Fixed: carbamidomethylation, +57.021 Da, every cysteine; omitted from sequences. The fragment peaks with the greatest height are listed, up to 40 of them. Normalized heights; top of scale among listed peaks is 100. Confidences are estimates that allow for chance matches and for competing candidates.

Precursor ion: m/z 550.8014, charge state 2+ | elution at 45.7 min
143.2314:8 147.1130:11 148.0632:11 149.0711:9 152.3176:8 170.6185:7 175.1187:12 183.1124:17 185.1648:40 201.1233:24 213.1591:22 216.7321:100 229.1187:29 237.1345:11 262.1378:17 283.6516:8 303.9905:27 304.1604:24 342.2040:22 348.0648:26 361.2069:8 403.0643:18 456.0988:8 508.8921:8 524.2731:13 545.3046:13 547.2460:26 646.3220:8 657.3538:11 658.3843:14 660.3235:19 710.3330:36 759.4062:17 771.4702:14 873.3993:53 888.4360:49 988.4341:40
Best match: LVEVIGADER (confidence 99%)
Modifications: none
Calculated monoisotopic mass: 1099.5873 Da
Share of listed intensity explained: 29%
Bond coverage: 6 of 9
Precursor neutral mass: 1099.588 Da
Order not fixed by the main ion series: L1-V2, G6-D8
Ions assigned: 175.1187 (y_1) | 185.1648 (a_2) | 213.1591 (b_2) | 304.1604 (y_2) | 342.2040 (b_3) | 547.2460 (y_5) | 660.3235 (y_6) | 759.4062 (y_7) | 888.4360 (y_8)

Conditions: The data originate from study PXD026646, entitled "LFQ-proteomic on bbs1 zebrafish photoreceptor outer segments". The sample under study is from Danio rerio. Recorded for this sample: material: photoreceptor outer segments (retina); genotype: bbs1 knockout; time: adult, 5 months; extract: sucrose gradient enriched outer segments. Protease for the digest: trypsin. Precursors were fragmented using HCD; instrument: Q Exactive HF.